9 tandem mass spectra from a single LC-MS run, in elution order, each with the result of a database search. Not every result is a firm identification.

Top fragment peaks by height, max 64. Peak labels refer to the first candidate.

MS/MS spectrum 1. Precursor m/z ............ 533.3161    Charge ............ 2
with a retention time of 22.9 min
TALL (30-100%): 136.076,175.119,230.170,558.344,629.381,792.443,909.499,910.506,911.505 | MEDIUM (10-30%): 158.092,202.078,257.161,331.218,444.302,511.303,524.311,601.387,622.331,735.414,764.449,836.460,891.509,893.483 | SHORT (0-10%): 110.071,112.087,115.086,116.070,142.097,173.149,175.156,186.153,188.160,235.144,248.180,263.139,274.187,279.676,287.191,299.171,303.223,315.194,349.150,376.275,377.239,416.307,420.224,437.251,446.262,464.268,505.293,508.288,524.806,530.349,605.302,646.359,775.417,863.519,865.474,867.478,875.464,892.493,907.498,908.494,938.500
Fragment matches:
m/z 112.087: immonium R-NH3
m/z 136.076: immonium Y
m/z 158.092: y1-NH3+
m/z 175.119: y1+
m/z 230.170: whole tag
m/z 235.144: internal-YV-CO
m/z 257.161: y2-NH3+
m/z 263.139: internal-YV
m/z 274.187: y2+
m/z 299.171: internal-LNA
m/z 303.223: a1+
m/z 331.218: b1+
m/z 349.150: internal-NAY
m/z 416.307: a2+
m/z 420.224: y3-NH3+
m/z 437.251: y3+
m/z 444.302: b2+
m/z 508.288: y4+
m/z 524.311: precursor-H2O++
m/z 524.806: precursor-NH3++
m/z 530.349: a3+
m/z 558.344: b3+
m/z 601.387: a4+
m/z 605.302: y5-NH3+
m/z 622.331: y5+
m/z 629.381: b4+
m/z 735.414: y6+
m/z 764.449: a5+
m/z 775.417: b5-NH3+
m/z 792.443: b5+
m/z 863.519: a6+
m/z 891.509: b6+
Top candidate: (+229.16)-TLNAYVR
Reliability: 0.99
Error: -0.5 ppm | From protein: TonB-dependent receptor (EU348_07110, A0A411DKR3) | Precursor neutral mass: 1064.618 Da | Stretches of unproven order: none

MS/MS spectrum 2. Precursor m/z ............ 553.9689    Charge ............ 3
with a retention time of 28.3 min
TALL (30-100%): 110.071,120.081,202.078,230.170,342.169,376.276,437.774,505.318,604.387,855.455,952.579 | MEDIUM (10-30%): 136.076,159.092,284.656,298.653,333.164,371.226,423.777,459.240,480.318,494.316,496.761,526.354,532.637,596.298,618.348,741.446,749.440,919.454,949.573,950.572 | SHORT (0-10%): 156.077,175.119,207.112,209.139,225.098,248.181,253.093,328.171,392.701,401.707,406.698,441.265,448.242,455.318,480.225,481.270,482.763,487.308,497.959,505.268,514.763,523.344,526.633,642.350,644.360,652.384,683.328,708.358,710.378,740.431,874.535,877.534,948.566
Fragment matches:
m/z 110.071: immonium H
m/z 159.092: immonium W
m/z 230.170: whole tag
m/z 371.226: y4++
m/z 376.276: y1+
m/z 441.265: b3-CH4SO+
m/z 448.242: b2+
m/z 487.308: y2-H2O+
m/z 505.268: b3+
m/z 505.318: y2+
m/z 532.637: precursor-CH4SO+++
m/z 604.387: y3+
m/z 618.348: b4+
m/z 642.350: y9++
m/z 740.431: b5-CH4SO+
m/z 741.446: y4+
m/z 855.455: b6-CH4SO+
m/z 919.454: b6+
Top candidate: (+229.16)-M(+15.99)AGIWDHVEK(+229.16)
Reliability: 0.99
Error: -0.4 ppm | From protein: Glutamine--fructose-6-phosphate aminotransferase [isomerizing] (glmS, A0A4U8VPR1) | Precursor neutral mass: 1658.885 Da | Stretches of unproven order: W5-D6

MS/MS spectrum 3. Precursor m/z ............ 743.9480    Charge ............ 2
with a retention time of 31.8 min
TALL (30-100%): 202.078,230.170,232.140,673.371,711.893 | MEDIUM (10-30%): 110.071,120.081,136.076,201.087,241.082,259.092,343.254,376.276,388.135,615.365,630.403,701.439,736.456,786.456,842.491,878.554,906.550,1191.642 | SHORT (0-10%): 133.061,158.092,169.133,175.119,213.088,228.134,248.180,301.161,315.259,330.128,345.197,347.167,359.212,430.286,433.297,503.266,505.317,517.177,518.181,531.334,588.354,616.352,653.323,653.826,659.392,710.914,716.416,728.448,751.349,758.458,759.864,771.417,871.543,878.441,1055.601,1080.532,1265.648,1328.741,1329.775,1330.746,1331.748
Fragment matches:
m/z 230.170: whole tag
m/z 345.197: b1+
m/z 376.276: y1+
m/z 503.266: b3+
m/z 505.317: y2+
m/z 588.354: a4+
m/z 616.352: b4+
m/z 673.371: b5+
m/z 701.439: y4+
m/z 758.458: a6+
m/z 786.456: b6+
m/z 871.543: y6+
Top candidate: (+229.16)-DTGIGIPVEK(+229.16)
Reliability: 0.99
Error: +0.4 ppm | Precursor neutral mass: 1485.881 Da | Stretches of unproven order: T2-G3, P7-V8

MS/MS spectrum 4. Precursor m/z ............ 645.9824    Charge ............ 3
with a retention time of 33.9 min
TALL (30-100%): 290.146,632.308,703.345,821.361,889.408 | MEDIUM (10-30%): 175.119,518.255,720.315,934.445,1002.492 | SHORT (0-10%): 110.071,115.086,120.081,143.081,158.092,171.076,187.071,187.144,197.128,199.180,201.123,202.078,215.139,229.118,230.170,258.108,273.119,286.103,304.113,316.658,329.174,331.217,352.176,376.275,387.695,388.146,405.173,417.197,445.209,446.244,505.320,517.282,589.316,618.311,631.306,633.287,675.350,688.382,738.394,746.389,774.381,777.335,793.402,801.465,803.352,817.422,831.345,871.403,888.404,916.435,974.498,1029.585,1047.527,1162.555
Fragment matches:
m/z 115.086: internal-AA-CO
m/z 143.081: internal-AA
m/z 158.092: y1-NH3+
m/z 175.119: y1+
m/z 187.071: internal-DA
m/z 187.144: internal-LT-CO
m/z 197.128: internal-LT-H2O
m/z 201.123: internal-DL-CO
m/z 215.139: internal-LT
m/z 229.118: internal-DL
m/z 230.170: whole tag
m/z 258.108: internal-ADA
m/z 273.119: y2-NH3+
m/z 286.103: internal-TSD-H2O
m/z 290.146: y2+
m/z 304.113: internal-TSD
m/z 331.217: b1+
m/z 388.146: y3-NH3+
m/z 405.173: y3+
m/z 417.197: internal-LTSD
m/z 446.244: b2+
m/z 517.282: b3+
m/z 518.255: y4+
m/z 632.308: b4+
m/z 633.287: y5+
m/z 675.350: a5+
m/z 703.345: b5+
m/z 720.315: y6+
m/z 746.389: a6+
m/z 774.381: b6+
m/z 821.361: y7+
m/z 871.403: b7-H2O+
m/z 889.408: b7+
m/z 916.435: y8-H2O+
m/z 934.445: y8+
m/z 974.498: a8+
m/z 1002.492: b8+
m/z 1047.527: y9+
m/z 1162.555: y10+
Top candidate: (+229.16)-TDADAADLLTSDIDDR
Reliability: 0.99
Error: -0.9 ppm | Precursor neutral mass: 1934.925 Da | Stretches of unproven order: none

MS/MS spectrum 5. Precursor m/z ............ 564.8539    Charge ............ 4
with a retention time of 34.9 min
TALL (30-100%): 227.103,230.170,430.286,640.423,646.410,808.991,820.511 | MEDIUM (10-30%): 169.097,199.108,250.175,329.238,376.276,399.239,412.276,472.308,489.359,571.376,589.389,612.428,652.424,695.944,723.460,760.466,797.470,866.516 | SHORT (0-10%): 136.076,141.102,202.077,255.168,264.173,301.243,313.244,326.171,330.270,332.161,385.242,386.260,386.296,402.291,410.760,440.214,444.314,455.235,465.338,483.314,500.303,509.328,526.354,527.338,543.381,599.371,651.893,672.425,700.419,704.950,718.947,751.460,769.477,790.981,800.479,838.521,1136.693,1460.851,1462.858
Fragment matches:
m/z 136.076: immonium Y
m/z 141.102: internal-PA-CO
m/z 169.097: internal-PA
m/z 199.108: internal-TP
m/z 227.103: internal-PE
m/z 230.170: whole tag
m/z 301.243: a1+
m/z 326.171: internal-PEV
m/z 329.238: b1+
m/z 332.161: internal-PAY
m/z 376.276: y1+
m/z 402.291: a2+
m/z 410.760: y5++
m/z 412.276: b2-H2O+
m/z 430.286: b2+
m/z 440.214: internal-PEVN
m/z 444.314: internal-NK(+229.16)-CO
m/z 472.308: internal-NK(+229.16)
m/z 489.359: y2+
m/z 509.328: b3-H2O+
m/z 526.354: internal-K(+229.16)PA
m/z 527.338: b3+
m/z 571.376: internal-VNK(+229.16)
m/z 589.389: y6++
m/z 612.428: a4+
m/z 640.423: b4+
m/z 646.410: y7++
m/z 652.424: y3+
m/z 695.944: y8++
m/z 700.419: internal-EVNK(+229.16)
m/z 718.947: b9++
m/z 723.460: y4+
m/z 751.460: y9-H2O++
m/z 760.466: y9++
m/z 797.470: internal-PEVNK(+229.16)
m/z 800.479: y10-NH3++
m/z 808.991: y10++
m/z 820.511: y5+
m/z 838.521: a6+
m/z 866.516: b6+
Top candidate: (+229.16)-VTPLPEVNK(+229.16)PAYLK(+229.16)
Reliability: 0.99
Error: +0.1 ppm | From protein: NADP-dependent glyceraldehyde-3-phosphate dehydrogenase (EU348_10230, A0A411DMF2) | Precursor neutral mass: 2255.386 Da | Stretches of unproven order: none

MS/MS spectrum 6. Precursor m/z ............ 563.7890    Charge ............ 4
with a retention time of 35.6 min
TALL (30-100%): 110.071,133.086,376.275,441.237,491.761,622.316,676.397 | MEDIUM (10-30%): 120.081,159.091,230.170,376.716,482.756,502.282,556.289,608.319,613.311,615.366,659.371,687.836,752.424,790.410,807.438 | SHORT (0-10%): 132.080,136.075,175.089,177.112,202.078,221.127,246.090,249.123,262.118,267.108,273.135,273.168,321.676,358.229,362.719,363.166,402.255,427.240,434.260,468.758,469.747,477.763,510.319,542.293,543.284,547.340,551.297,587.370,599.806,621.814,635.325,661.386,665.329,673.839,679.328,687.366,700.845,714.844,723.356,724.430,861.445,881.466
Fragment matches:
m/z 110.071: immonium H
m/z 120.081: immonium F
m/z 159.091: immonium W
m/z 221.127: internal-TF-CO
m/z 230.170: whole tag
m/z 246.090: internal-NM
m/z 249.123: internal-TF
m/z 262.118: internal-FN
m/z 267.108: internal-HE
m/z 273.168: y2-NH3++
m/z 358.229: b1+
m/z 363.166: internal-TFN
m/z 376.275: y1+
m/z 376.716: b5++
m/z 441.237: b6++
m/z 482.756: b7-H2O++
m/z 491.761: b7++
m/z 502.282: b3+
m/z 556.289: b8-H2O++
m/z 587.370: a4+
m/z 615.366: b4+
m/z 622.316: b9++
m/z 659.371: y3-NH3+
m/z 676.397: y3+
m/z 679.328: b10-NH3++
m/z 687.836: b10++
m/z 714.844: b11-NH3++
m/z 723.356: b11++
m/z 724.430: a5+
m/z 752.424: b5+
m/z 790.410: y4-NH3+
m/z 807.438: y4+
m/z 861.445: y5-NH3+
m/z 881.466: b6+
Top candidate: (+229.16)-QGSLHETFNMAMNWK(+229.16)
Reliability: 0.99
Error: -0.7 ppm | Precursor neutral mass: 2251.127 Da | Stretches of unproven order: G2-S3, F8-N9, N13-W14

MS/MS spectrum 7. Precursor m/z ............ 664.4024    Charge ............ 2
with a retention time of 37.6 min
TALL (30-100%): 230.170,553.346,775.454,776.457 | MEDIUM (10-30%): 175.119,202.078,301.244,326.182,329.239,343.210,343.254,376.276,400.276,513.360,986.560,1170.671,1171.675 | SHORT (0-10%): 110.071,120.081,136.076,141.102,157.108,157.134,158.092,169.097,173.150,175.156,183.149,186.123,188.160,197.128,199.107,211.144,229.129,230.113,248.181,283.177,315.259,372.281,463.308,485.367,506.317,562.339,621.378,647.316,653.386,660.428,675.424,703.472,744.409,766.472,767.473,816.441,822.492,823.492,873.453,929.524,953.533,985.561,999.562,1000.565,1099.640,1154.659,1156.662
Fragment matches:
m/z 120.081: immonium F
m/z 136.076: immonium Y
m/z 230.170: whole tag
m/z 315.259: a1+
m/z 343.254: b1+
m/z 376.276: y1+
m/z 506.317: b2+
m/z 562.339: y3+
m/z 653.386: b3+
m/z 675.424: y4+
m/z 766.472: b4+
m/z 822.492: y5+
m/z 823.492: b5+
m/z 985.561: y6+
Top candidate: (+229.16)-IYFIGEK(+229.16)
Reliability: 0.45
Other possibilities: (+229.16)-LYFIGEK(+229.16) (confidence 0.45)
Leucine and isoleucine cannot be told apart here.
Precursor neutral mass: 1326.790 Da

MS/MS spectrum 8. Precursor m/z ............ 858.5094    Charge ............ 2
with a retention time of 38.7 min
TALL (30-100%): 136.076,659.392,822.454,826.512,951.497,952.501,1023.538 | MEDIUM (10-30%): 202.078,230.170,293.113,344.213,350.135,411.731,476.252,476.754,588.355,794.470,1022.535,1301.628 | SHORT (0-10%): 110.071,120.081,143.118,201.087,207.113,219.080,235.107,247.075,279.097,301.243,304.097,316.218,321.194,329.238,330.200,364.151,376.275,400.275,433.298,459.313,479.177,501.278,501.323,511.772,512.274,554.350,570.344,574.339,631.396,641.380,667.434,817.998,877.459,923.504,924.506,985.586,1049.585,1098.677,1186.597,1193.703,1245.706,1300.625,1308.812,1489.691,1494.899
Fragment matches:
m/z 230.170: whole tag
m/z 316.218: a1+
m/z 344.213: b1+
m/z 376.275: y1+
m/z 459.313: y2-CH4SO+
m/z 554.350: b3+
m/z 574.339: y3-CH4SO+
m/z 667.434: b4+
m/z 826.512: precursor-CH4SO++
m/z 985.586: y7-CH4SO+
m/z 1049.585: y7+
m/z 1098.677: y8-CH4SO+
m/z 1193.703: b9+
m/z 1308.812: y10-CH4SO+
Top candidate: (+229.16)-NPLIGLQLDM(+15.99)K(+229.16)
Reliability: 0.90
Error: -0.9 ppm | Precursor neutral mass: 1715.004 Da | Stretches of unproven order: P2-L3, G5-D9

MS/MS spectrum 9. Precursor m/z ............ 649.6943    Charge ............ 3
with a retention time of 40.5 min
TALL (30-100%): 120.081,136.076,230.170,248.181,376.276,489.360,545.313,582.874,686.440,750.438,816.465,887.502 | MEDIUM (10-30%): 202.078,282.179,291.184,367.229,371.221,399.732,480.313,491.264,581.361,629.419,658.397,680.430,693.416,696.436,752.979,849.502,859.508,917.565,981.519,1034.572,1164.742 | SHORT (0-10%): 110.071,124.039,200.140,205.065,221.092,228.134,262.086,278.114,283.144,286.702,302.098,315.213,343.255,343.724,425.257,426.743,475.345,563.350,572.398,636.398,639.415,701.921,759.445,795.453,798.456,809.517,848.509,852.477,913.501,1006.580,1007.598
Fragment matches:
m/z 120.081: immonium F
m/z 136.076: immonium Y
m/z 205.065: internal-GM(+15.99)
m/z 221.092: internal-YG
m/z 230.170: whole tag
m/z 262.086: internal-GGM(+15.99)
m/z 278.114: internal-YGG
m/z 343.255: b1+
m/z 376.276: y1+
m/z 489.360: y2+
m/z 545.313: b3+
m/z 572.398: y3-CH4SO+
m/z 629.419: y4-CH4SO+
m/z 636.398: y3+
m/z 658.397: b4+
m/z 686.440: y5-CH4SO+
m/z 693.416: y4+
m/z 750.438: y5+
m/z 759.445: b5+
m/z 798.456: b6-H2O+
m/z 816.465: b6+
m/z 849.502: y6-CH4SO+
m/z 859.508: a7+
m/z 887.502: b7+
m/z 913.501: y6+
m/z 1006.580: a8+
m/z 1034.572: b8+
Top candidate: (+229.16)-LSDITGAFYGGM(+15.99)LK(+229.16)
Reliability: 0.99
Error: +1.1 ppm | From protein: Uncharacterized protein (EU348_03465, A0A411DIS4) | Precursor neutral mass: 1946.061 Da | Stretches of unproven order: S2-D3

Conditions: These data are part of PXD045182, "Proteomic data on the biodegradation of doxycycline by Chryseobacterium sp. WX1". The biological source of the sample is Chryseobacterium sp. P567. A doxycycline-degrading bacterium, Chryseobacterium sp. WX1, was studied to understand the molecular basis of doxycycline degradation. Cells were grown in triplicate in degradation medium with or without doxycycline (50 mg/L) for 24 h, and proteomes were compared by TMT-labelled quantitative proteomics, with the pooled TMT sample fractionated into 14 runs. Conditions of this sample: strain: WX1; material: cells; time: 24 h; medium: doxycycline degradation medium. Protease for the digest: trypsin. Recorded with HCD fragmentation (instrument: Orbitrap Exploris 480).